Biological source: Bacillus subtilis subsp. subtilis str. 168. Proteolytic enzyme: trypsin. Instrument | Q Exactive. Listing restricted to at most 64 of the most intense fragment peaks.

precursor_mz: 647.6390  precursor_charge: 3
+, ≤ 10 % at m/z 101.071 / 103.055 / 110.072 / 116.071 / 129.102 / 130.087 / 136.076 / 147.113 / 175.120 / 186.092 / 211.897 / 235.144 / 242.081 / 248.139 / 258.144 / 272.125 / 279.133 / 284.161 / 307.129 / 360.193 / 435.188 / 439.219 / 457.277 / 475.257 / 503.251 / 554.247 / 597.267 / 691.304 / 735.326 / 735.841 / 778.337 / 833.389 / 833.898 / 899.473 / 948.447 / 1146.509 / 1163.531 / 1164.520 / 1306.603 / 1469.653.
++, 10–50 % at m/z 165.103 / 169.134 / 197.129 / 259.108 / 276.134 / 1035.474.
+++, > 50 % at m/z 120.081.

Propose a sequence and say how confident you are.
1. FQPVYE[Methyl]QSGLSHDYEK (90%)

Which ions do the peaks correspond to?
ion	m/z
immonium Q	101.07
immonium H	110.07
immonium F	120.08
y1-H2O	129.10
y1-NH3	130.09
immonium Y	136.08
y1	147.11
internal-PV-CO	169.13
internal-PV	197.13
a2	248.14
y2-H2O	258.14
b2-NH3	259.11
internal-E[Methyl]Q	272.13
b2	276.13
internal-YE[Methyl]-CO	279.13
internal-YE[Methyl]	307.13
internal-PVY	360.19
internal-YE[Methyl]Q	435.19
y3	439.22
internal-PVYE[Methyl]	503.25
y4	554.25
y5	691.30
y12++	735.33
y6	778.34
b14++	833.39
y8	948.45
y9	1035.47
y10-NH3	1146.51
y10	1163.53
y11	1306.60
y12	1469.65

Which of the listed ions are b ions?
b2 and b14.